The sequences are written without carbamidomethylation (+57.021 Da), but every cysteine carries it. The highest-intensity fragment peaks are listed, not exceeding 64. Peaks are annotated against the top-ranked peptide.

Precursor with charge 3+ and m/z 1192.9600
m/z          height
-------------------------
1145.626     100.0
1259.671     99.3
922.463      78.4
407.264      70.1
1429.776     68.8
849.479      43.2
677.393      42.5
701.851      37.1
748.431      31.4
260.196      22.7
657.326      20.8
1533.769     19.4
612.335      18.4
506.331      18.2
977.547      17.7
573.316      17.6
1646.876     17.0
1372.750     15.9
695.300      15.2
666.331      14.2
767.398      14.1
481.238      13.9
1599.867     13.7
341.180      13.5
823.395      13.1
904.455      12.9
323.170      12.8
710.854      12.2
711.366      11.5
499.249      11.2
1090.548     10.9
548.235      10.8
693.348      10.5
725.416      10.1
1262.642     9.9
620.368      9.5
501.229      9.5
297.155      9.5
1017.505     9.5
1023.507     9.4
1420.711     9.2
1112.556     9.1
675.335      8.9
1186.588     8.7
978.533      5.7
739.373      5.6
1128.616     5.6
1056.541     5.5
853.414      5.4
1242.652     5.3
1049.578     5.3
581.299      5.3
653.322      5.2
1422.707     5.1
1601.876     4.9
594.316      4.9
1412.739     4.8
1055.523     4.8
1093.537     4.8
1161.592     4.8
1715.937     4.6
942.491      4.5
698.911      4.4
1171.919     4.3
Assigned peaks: 260.20 [y2], 407.26 [y3], 506.33 [y4], 620.37 [y5], 677.39 [y6], 748.43 [y7], 849.48 [y8], 977.55 [y9], 1145.63 [y11], 573.32 [y11++], 1259.67 [y12], 1372.75 [y13], 1429.78 [y14], 1599.87 [y16], 548.24 [b5], 695.30 [b6], 823.40 [b7], 922.46 [b8], 1090.55 [b10], 1161.59 [b11], 581.30 [b11++], 1262.64 [b12], 675.34 [b13++], 1420.71 [b14], 710.85 [b14++], 1533.77 [b15], 767.40 [b15++], 1646.88 [b16], 1017.51 [b20++], 1128.62 [y11-NH3], 1242.65 [y12-NH3], 1412.74 [y14-NH3], 904.46 [b8-H2O], 666.33 [b13-H2O++], 701.85 [b14-H2O++], 297.16 [internal PAQ], 341.18 [internal PAAT], 499.25 [internal PAATSA]
Best candidate: FAAEEFKVPAATSAIITNDGIGINPAQTAGNVFLK selected as M+1
Posterior probability: 0.90
Alternative assignments: none found
Modified residues: none; Formula: C162H255N41O50; Backbone bonds with an ion: 25 of 34; From protein: Ubiquitin-fold modifier 1 (UFM1, P61960); Location: 35-69; Observed mass: 3575.858 Da (M+1 peak)

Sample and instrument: The material is from Homo sapiens. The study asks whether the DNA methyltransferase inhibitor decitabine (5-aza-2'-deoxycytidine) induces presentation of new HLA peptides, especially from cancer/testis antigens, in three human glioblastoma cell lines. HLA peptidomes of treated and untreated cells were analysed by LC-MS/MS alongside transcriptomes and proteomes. Experimental condition: material: glioblastoma cell line cells. The method of fragmentation was HCD.